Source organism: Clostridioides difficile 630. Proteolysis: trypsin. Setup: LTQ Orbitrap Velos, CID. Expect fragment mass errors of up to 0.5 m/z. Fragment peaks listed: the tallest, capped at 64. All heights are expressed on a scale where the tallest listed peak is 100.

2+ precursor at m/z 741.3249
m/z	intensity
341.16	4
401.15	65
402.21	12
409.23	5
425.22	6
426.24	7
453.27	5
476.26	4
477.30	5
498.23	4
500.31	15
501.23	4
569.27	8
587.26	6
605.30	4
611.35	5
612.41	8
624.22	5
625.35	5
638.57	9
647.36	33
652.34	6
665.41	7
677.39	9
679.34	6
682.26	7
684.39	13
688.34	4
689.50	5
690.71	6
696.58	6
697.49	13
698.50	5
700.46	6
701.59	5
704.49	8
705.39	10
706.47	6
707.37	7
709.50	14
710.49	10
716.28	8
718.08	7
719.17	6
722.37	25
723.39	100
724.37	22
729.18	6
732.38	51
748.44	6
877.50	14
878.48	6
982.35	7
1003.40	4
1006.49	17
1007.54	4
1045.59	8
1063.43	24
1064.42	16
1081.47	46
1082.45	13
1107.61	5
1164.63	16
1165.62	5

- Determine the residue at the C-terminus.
  Arginine, symbol R.

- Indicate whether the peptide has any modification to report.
  Modified: yes (oxidation on M9).

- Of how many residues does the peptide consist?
  It has 13 residues.

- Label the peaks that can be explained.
  y3 401.15
y4 500.31
y5 647.36
y6 748.44
y7 877.50
y8 1006.49
y9 1107.61
y10 1164.63
b5 476.26
b6 605.30
b9 982.35
b10 1081.47
b6-H2O 587.26
b7-H2O 716.28
b10-H2O 1063.43
prec-H2O^2+ 732.38
y3 13C 402.21
y4 13C 501.23
y7 13C 878.48
y8 13C 1007.54
b10-H2O 13C 1064.42
b10 13C 1082.45
y10 13C 1165.62

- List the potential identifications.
  1. TSEGTEETM[Oxidation]VPER: 0.99

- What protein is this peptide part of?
  Phosphoenolpyruvate synthase (CD630_05820, Q189C8), residues 249 to 261.